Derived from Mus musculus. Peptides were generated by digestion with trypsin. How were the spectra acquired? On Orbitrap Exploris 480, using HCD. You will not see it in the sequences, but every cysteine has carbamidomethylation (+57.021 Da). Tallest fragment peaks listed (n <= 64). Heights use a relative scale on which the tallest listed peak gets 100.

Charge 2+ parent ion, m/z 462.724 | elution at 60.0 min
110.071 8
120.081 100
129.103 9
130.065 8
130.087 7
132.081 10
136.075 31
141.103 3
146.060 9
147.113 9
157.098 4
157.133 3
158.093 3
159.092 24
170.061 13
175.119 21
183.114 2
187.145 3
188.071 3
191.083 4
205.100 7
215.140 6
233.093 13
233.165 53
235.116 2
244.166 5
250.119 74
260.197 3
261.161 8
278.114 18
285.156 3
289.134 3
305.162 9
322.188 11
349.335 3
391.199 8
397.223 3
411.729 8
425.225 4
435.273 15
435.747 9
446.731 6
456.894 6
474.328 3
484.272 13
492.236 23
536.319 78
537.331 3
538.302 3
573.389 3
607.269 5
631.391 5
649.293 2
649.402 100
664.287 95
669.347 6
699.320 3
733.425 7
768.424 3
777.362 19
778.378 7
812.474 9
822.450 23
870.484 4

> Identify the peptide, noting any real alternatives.
FLGDWMR [0.98]

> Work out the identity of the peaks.
120.081 is imm. F | 664.287 is y5 | 233.165 is a2 | 159.092 is imm. W | 492.236 is y3 | 175.119 is y1 | 777.362 is y6 | 261.161 is b2 | 607.269 is y4 | 158.093 is y1-NH3 | 289.134 is y2-NH3

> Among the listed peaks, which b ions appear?
b2.

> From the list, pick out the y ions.
y1, y3, y4, y5 and y6.

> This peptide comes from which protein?
Wolframin (Wfs1, P56695), residues 728 to 734.